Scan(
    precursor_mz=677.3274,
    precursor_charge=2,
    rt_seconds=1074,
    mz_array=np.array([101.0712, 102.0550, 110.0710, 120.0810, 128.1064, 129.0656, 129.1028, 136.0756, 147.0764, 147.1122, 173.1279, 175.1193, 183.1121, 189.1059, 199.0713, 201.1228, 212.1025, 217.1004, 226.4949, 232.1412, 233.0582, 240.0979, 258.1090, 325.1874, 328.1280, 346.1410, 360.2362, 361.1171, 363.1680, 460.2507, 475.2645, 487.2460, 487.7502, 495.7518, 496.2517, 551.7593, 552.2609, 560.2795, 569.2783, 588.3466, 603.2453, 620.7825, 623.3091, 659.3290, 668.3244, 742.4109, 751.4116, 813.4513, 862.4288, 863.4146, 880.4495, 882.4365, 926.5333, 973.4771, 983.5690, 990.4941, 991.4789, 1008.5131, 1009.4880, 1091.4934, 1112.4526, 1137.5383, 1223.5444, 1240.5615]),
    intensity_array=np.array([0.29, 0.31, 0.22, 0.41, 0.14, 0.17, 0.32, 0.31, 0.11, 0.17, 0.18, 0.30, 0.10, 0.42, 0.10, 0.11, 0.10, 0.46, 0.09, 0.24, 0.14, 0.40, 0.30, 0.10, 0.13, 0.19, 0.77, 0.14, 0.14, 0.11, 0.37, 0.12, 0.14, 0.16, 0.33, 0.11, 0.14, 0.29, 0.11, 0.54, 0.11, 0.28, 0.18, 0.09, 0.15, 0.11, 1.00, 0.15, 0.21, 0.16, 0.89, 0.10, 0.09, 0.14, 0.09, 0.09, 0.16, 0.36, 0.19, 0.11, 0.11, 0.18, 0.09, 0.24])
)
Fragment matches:
y_1 147.1122
y_3 360.2362
y_4 475.2645
y_5 588.3466
y_6 751.4116
y_7 880.4495
y_8 1008.5131
y_9 1137.5383
y_9²⁺ 569.2783
y_10 1240.5615
y_10²⁺ 620.7825
b_2 217.1004
b_3 346.1410
b_5 603.2453
y_1-H2O 129.1028
y_7-H2O 862.4288
y_7-NH3 863.4146
y_8-H2O 990.4941
y_8-NH3 991.4789
y_8-H2O²⁺ 495.7518
y_8-NH3²⁺ 496.2517
y_9-H2O²⁺ 560.2795
y_10-NH3 1223.5444
b_3-H2O 328.1280
a_2 189.1059
precursor-H2O²⁺ 668.3244
int. CE 233.0582
int. EQ-H2O 240.0979
int. EQ 258.1090
int. CEQ 361.1171
immonium Q 101.0712
immonium E 102.0550
immonium Y 136.0756
Best match: LCEQEYLDGRK
ID confidence: 99%
Theoretical neutral mass: 1352.6395 Da; Error: +0.6 ppm; Backbone bonds with an ion: 9 of 10; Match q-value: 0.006; Protein's organism: Saccharomyces cerevisiae

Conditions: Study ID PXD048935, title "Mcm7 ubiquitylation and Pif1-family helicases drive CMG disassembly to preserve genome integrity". This sample is of Saccharomyces cerevisiae origin. IgG bead immunoprecipitation from S-phase yeast extracts; SDS-PAGE on 4-12% Bis-Tris gels; each lane cut into 40 slices, trypsin digested (GeLC40); LC-MS/MS on Orbitrap Exploris 480; Scaffold analysis. Recorded for this sample: strain: W303 background; material: cell extract immunoprecipitate; time: mid S-phase; extract: IgG immunoprecipitation, gel lane cut into 40 slices. Proteins were digested with trypsin. Data were collected on Orbitrap Exploris 480.